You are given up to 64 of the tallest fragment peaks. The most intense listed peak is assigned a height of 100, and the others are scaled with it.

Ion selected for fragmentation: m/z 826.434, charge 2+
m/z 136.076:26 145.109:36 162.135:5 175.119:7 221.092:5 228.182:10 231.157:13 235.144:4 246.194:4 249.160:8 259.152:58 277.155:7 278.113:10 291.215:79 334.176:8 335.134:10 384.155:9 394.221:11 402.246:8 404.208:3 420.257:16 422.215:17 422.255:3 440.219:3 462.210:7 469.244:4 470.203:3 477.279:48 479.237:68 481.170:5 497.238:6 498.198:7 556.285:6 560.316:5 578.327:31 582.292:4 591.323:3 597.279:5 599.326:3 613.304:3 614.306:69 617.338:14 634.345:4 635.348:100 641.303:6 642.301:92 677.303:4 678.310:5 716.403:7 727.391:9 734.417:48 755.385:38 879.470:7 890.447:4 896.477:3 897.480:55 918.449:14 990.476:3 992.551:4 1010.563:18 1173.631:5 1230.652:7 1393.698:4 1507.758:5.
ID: (itraq4)-NYGYIYVGTGEK(itraq4) [firm]
PTMs: an iTRAQ 4-plex tag on the N-terminus and an iTRAQ 4-plex tag on K12
Elemental formula: C71[13C]6H114N16[15N]2O22
Monoisotopic mass: 1650.8497 Da
Share of listed intensity explained: 88%
Bond coverage: 11 of 11
Protein match: Radial spoke head protein 9 homolog (Rsph9, Q9D9V4)
Location: 257-268
Protein's organism: Mus musculus
Measured neutral mass: 1650.853 Da
Ion assignments:
136.076 immonium Y
145.109 tag ion
221.092 int. YG
231.157 a1
249.160 int. YI-CO
259.152 b1
277.155 int. YI
291.215 y1
334.176 int. GYI
384.155 int. YGY
394.221 a2
402.246 y2-H2O
404.208 b2-H2O
420.257 y2
422.215 b2
440.219 int. YIY
462.210 b3-NH3
477.279 y3
479.237 b3
497.238 int. YGYI
560.316 y4-H2O
578.327 y4
614.306 a4
617.338 y5-H2O
635.348 y5
642.301 b4
716.403 y6-H2O
727.391 a5
734.417 y6
755.385 b5
879.470 y7-H2O
890.447 a6
897.480 y7
918.449 b6
992.551 y8-H2O
1010.563 y8
1173.631 y9
1230.652 y10

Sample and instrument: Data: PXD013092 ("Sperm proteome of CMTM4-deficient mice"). Species: Mus musculus. Pooled sperm proteins reduced with DTT, alkylated with iodoacetamide, trypsin digested overnight, iTRAQ labelled; analysed on a Q Exactive. Conditions of this sample: material: sperm; itraq mix: Cmtm4 knockout and wild type. Digested with trypsin. Mass spectrometer: Q Exactive.